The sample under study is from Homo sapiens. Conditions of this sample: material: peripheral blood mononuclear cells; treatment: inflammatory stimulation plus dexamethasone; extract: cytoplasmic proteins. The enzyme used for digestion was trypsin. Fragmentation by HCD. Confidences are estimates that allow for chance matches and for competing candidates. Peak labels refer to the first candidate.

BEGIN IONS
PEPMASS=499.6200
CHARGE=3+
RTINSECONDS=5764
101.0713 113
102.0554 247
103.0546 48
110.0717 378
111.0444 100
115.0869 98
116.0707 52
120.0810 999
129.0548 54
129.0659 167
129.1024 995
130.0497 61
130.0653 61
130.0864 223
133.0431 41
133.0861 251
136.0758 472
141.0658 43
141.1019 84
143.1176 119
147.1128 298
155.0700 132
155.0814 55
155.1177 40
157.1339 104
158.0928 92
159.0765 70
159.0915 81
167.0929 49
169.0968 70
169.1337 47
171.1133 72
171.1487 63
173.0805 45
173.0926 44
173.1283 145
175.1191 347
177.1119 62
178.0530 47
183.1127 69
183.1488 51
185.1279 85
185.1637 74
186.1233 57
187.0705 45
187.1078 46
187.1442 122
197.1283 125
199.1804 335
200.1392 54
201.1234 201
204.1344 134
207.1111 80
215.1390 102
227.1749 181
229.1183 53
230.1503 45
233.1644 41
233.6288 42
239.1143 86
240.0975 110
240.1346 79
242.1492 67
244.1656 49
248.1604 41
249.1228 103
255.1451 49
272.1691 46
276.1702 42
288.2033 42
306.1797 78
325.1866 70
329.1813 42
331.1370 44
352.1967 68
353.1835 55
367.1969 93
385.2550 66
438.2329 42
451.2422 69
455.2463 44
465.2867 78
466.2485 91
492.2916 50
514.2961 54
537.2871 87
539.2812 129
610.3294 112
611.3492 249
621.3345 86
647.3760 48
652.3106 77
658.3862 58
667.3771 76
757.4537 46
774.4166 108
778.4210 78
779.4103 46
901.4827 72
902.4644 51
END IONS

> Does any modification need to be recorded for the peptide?
No, none.

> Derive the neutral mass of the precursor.
1495.838 Da, found by subtracting 1.00728 from the m/z and multiplying the difference by 3.

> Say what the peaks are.
147.11 is y(1), 204.13 is y(2), 367.20 is y(3), 438.23 is y(4), 539.28 is y(5), 667.38 is y(6), 901.48 is y(8), 451.24 is y(8)^2, 129.10 is y(1)-18, 130.09 is y(1)-17, 186.12 is y(2)-18, 187.11 is y(2)-17, 325.19 is y(6)-18^2, 239.11 is b(2)-18, 240.10 is b(2)-17, 352.20 is b(3)-18, 353.18 is b(3)-17, 465.29 is b(4)-18, 101.07 is a(1), 120.08 is imm(F), 136.08 is imm(Y)

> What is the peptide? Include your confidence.
1) QQILLSFKTAYGK - 0.99

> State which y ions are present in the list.
y1, y2, y3, y4, y5, y6 and y8.

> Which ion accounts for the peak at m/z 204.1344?
m/z 204.1344 represents y(2), namely the last 2 residues (GK), charge 1+.

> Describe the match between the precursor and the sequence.
Calculated m/z: 499.6206; error: -1.1 ppm.